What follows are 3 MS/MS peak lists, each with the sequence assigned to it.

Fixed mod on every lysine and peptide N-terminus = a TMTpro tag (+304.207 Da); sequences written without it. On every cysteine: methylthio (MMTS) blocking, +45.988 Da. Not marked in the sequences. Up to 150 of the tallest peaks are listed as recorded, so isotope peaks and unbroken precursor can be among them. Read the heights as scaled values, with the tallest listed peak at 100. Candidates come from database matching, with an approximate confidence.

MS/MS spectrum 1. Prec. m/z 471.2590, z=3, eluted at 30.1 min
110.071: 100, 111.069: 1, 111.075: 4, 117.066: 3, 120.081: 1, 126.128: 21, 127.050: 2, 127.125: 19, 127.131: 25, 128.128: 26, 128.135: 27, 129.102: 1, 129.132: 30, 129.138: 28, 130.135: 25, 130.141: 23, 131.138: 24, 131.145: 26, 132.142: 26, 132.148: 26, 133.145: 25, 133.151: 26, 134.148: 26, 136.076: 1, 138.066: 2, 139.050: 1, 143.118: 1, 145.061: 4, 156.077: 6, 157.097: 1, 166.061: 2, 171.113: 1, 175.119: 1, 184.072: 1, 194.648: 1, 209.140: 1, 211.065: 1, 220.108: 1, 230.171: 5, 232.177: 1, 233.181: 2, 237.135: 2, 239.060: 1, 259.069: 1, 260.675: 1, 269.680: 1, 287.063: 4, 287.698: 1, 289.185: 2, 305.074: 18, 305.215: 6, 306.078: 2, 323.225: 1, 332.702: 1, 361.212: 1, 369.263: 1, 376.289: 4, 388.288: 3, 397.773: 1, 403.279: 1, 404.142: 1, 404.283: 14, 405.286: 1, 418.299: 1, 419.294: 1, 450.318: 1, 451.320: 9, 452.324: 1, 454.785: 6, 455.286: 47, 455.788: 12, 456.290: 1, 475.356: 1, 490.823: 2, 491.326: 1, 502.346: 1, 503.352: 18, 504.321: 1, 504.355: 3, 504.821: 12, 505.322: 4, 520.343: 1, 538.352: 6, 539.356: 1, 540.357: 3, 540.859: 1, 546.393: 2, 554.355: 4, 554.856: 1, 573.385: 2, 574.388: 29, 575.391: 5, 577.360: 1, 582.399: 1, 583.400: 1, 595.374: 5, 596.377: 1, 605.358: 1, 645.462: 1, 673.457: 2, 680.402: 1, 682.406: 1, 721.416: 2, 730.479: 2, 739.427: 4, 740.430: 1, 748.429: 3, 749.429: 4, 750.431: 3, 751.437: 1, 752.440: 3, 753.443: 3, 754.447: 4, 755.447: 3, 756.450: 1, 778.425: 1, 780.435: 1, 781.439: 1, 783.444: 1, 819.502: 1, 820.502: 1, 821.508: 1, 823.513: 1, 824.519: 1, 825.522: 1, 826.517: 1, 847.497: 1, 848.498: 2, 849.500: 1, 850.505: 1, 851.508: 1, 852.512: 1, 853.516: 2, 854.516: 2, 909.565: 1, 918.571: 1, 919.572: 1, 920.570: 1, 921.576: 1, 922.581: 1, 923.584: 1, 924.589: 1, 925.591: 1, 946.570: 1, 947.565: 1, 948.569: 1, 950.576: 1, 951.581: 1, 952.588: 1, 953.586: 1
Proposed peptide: KGDVVHC
Posterior probability: 90%
Monoisotopic mass: 1410.7609 Da
Bond coverage: 5 of 6
Explained peaks: 110.07 -> imm H | 455.29 -> b3^2+ | 129.13 -> reporter ion | 129.14 -> reporter ion | 128.14 -> reporter ion | 132.15 -> reporter ion | 132.14 -> reporter ion | 133.15 -> reporter ion | 131.15 -> reporter ion | 134.15 -> reporter ion | 128.13 -> reporter ion | 133.15 -> reporter ion | 130.14 -> reporter ion | 127.13 -> reporter ion | 131.14 -> reporter ion | 130.14 -> reporter ion | 126.13 -> reporter ion | 127.13 -> reporter ion | 305.07 -> y2 | 504.82 -> b4^2+ | 455.79 -> b3^2+ isotope | 305.22 -> whole tag | 111.08 -> imm H isotope | 287.06 -> y2-H2O | 554.36 -> b5^2+ | 505.32 -> b4^2+ isotope | 237.14 -> int(VH) | 306.08 -> y2 isotope | 369.26 -> b1^2+ | 456.29 -> b3^2+ 2nd isotope | 397.77 -> b2^2+ | 404.14 -> y3 | 554.86 -> b5^2+ isotope | 209.14 -> int(VH-CO) | 909.57 -> b3

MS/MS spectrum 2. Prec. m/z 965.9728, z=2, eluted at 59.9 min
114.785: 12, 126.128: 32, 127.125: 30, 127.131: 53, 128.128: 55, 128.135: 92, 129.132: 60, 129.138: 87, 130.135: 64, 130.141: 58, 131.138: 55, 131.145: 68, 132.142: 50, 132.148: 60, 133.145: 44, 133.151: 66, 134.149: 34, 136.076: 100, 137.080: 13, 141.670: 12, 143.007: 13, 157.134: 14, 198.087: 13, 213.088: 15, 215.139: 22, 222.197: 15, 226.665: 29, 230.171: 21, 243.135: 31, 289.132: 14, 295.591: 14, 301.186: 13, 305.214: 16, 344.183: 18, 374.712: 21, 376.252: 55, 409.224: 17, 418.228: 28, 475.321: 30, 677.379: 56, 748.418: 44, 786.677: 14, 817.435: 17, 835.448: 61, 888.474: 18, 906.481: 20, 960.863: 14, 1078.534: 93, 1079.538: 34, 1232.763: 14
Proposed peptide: AVSDASAGDYGSAIETL
Posterior probability: 90%
Monoisotopic mass: 1929.9492 Da
Bond coverage: 7 of 16
Explained peaks: 136.08 -> imm Y | 1078.53 -> b9 | 128.14 -> reporter ion | 129.14 -> reporter ion | 131.15 -> reporter ion | 133.15 -> reporter ion | 130.14 -> reporter ion | 835.45 -> b6 | 129.13 -> reporter ion | 132.15 -> reporter ion | 130.14 -> reporter ion | 677.38 -> b4 | 128.13 -> reporter ion | 131.14 -> reporter ion | 376.25 -> b1 | 127.13 -> reporter ion | 132.14 -> reporter ion | 748.42 -> b5 | 133.15 -> reporter ion | 1079.54 -> b9 isotope | 134.15 -> reporter ion | 126.13 -> reporter ion | 243.14 -> int(IE) | 475.32 -> b2 | 127.13 -> reporter ion | 215.14 -> y2-H2O | 906.48 -> b7 | 344.18 -> y3-H2O | 888.47 -> b7-H2O | 817.44 -> b6-H2O | 305.21 -> whole tag | 137.08 -> imm Y isotope

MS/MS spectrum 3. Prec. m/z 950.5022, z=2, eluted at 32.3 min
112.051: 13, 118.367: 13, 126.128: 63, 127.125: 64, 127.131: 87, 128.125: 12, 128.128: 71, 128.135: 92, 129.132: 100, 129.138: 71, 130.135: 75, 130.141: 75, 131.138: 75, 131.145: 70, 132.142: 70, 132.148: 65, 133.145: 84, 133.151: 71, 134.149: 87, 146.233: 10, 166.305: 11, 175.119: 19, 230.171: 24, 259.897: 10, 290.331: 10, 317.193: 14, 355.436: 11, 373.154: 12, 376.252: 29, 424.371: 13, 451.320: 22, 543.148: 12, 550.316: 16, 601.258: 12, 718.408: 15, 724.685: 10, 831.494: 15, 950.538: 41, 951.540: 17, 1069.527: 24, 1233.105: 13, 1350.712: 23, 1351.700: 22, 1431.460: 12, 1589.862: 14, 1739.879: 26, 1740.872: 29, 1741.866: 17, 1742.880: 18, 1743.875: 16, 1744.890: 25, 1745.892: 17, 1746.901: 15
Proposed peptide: ASSPALPTQPAEEAAR
Posterior probability: 90%
Monoisotopic mass: 1899.0022 Da
Bond coverage: 6 of 15
Explained peaks: 129.13 -> reporter ion | 128.14 -> reporter ion | 134.15 -> reporter ion | 127.13 -> reporter ion | 133.15 -> reporter ion | 130.14 -> reporter ion | 131.14 -> reporter ion | 130.14 -> reporter ion | 128.13 -> reporter ion | 133.15 -> reporter ion | 129.14 -> reporter ion | 132.14 -> reporter ion | 131.15 -> reporter ion | 132.15 -> reporter ion | 127.13 -> reporter ion | 126.13 -> reporter ion | 376.25 -> b1 | 1069.53 -> y10 | 1350.71 -> y13 | 175.12 -> y1 | 550.32 -> b3 | 831.49 -> b6 | 718.41 -> b5 | 317.19 -> y3 | 128.13 -> reporter ion

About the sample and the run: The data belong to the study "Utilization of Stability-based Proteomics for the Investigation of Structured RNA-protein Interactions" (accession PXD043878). The sample analysed here came from Homo sapiens. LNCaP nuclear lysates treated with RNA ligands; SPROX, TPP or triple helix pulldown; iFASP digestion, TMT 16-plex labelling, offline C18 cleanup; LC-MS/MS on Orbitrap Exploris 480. Sample conditions: strain: LNCaP; material: nuclear lysate. The protease used was trypsin. Measured on Orbitrap Exploris 480 (HCD).